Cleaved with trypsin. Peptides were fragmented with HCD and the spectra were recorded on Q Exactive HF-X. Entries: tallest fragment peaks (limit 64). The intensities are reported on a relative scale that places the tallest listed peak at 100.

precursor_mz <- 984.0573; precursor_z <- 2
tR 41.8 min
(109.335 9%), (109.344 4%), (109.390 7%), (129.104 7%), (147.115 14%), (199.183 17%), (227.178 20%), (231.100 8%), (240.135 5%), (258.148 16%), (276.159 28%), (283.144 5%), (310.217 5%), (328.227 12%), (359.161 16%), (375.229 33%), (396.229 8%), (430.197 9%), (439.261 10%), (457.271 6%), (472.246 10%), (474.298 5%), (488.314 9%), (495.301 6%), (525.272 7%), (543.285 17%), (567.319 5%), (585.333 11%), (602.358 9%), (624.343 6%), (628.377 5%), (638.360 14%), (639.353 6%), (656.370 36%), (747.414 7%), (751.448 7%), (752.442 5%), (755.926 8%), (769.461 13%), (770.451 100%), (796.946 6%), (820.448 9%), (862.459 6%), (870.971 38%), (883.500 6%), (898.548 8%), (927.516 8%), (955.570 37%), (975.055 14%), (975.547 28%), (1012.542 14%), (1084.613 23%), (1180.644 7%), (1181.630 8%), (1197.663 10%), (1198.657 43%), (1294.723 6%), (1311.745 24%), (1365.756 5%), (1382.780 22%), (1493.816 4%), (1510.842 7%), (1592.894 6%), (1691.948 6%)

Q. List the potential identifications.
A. ILTEQALNEGKPANIVEK
How sure: almost certain

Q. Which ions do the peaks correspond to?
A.
770.451	y7
1198.657	y11
870.971	y16^2
955.570	y9
656.370	b6
375.229	y3
975.547	precursor-NH3^2
276.159	y2
1311.745	y12
1084.613	y10
1382.780	y13
227.178	b2
199.183	a2
359.161	int TEQ
258.148	y2-H2O
147.115	y1
1012.542	b9
975.055	precursor-H2O^2
638.360	b6-H2O
769.461	b7
328.227	b3
585.333	b5
472.246	int LTEQ
439.261	b4-H2O
1197.663	b11
820.448	y15^2
488.314	y4
430.197	int TEQA
602.358	y5
927.516	y17^2
396.229	int PANI
898.548	y8
1181.630	y11-NH3
755.926	y14^2
231.100	int TE
129.104	y1-H2O
1180.644	b11-NH3
747.414	y14-NH3^2
751.448	b7-H2O
1510.842	y14
883.500	b8
457.271	b4
495.301	int PANIV
1691.948	b16
1294.723	b12
1592.894	b15
862.459	y16-NH3^2
639.353	b12-NH3^2
796.946	b15^2
624.343	int PANIVE
1365.756	b13
567.319	b5-H2O
283.144	int PAN
752.442	y7-H2O
628.377	a6
310.217	b3-H2O
1493.816	y14-NH3

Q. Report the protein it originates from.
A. Elongation factor Ts (tsf, A0AAW9JZS4, Carnobacterium maltaromaticum), residues 208 to 225.

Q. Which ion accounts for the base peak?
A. The signal at m/z 770.451 corresponds to y7, namely the last 7 residues (PANIVEK), charge 1+.

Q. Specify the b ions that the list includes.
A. b2, b3, b4, b5, b6, b7, b8, b9, b11, b12, b13, b15 and b16.

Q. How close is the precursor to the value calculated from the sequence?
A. From the calculated m/z, 984.0440, an error of +13.5 ppm follows.